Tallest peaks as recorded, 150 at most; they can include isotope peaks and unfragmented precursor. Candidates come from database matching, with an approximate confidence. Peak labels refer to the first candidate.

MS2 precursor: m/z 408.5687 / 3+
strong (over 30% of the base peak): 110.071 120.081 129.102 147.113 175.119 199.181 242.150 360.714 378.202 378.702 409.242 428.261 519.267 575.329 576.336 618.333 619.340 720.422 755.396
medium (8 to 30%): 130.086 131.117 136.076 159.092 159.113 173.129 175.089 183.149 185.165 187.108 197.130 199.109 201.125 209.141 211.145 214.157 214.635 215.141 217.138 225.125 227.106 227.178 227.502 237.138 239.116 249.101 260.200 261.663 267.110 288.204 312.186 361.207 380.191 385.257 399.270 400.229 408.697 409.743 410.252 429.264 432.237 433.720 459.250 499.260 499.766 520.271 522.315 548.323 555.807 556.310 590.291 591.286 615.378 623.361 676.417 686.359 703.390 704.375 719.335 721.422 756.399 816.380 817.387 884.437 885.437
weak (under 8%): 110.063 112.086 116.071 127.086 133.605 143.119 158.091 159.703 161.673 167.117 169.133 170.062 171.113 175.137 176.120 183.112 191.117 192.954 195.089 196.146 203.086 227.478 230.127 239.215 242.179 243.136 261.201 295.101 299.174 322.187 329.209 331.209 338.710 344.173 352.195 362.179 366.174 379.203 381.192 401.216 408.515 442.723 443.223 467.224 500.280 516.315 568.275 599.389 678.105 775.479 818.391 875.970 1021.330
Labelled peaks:
175.119 y1 +R
432.237 y3 +AW
519.267 y4 +S
618.333 y5 +V
755.396 y6 +H
378.202 y6++
884.437 y7 +E
442.723 y7++
499.260 y8++ +L
555.807 y9++ +I
227.178 b2 +II
158.091 y1-NH3
344.173 y2-NH3
433.720 y7-H2O++
199.181 a2
366.174 internal EHV
380.191 internal LEH
110.071 H immonium
112.086 R-NH3 immonium
159.092 W immonium
378.702 y6++ iso1
379.203 y6++ iso2
381.192 internal LEH iso1
443.223 y7++ iso1
520.271 y4 iso1
556.310 y9++ iso1
619.340 y5 iso1
756.399 y6 iso1
885.437 y7 iso1
Potential peptides:
1) IILEHVSAWR, near certain
PTMs: none; Calculated mass: 1222.6822 Da; Explained intensity: 34%; Bond coverage: 8 of 9; Source protein: COMM domain-containing protein 9 (COMMD9, Q2TBN5); Residues: 101-110; Residues whose order the peaks leave open: A8-W9

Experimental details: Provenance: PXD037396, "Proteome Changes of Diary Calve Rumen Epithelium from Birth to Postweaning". Sample organism: Bos taurus. Conditions of this sample: strain: Holstein; material: rumen epithelium. Peptides were produced with trypsin as the protease. Instrument: Q Exactive HF; fragmentation: HCD.